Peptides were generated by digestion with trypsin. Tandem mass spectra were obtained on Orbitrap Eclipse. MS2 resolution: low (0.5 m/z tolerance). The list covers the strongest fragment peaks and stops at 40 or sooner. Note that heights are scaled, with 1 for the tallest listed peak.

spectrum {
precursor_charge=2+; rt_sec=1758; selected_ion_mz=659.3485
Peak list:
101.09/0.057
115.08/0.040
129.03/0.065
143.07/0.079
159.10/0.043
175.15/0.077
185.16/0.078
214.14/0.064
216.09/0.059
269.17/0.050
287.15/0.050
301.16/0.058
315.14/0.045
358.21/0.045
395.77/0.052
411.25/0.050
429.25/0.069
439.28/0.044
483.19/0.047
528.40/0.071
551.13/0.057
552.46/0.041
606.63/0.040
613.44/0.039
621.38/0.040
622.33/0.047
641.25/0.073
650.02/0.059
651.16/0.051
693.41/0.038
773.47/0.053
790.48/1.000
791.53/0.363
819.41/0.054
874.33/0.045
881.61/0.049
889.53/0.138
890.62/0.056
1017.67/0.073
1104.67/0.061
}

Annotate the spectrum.
175.15 y1 +R, 622.33 y6, 693.41 y7 +A, 790.48 y8 +P, 395.77 y8^2+, 889.53 y9 +V, 1017.67 y10 +Q, 1104.67 y11 +S, 143.07 b2 +AA, 214.14 b3 +A, 301.16 b4 +S, 429.25 b5 +Q, 528.40 b6 +V, 773.47 y8-NH3, 411.25 b5-H2O, 115.08 a2, 791.53 y8 M+1, 890.62 y9 M+1

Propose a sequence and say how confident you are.
AAASQVPAAGYGVR - confident

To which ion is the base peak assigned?
The m/z 790.48 peak is y8, meaning the last 8 residues (PAAGYGVR), charge 1+.

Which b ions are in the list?
b2, b3, b4, b5 and b6.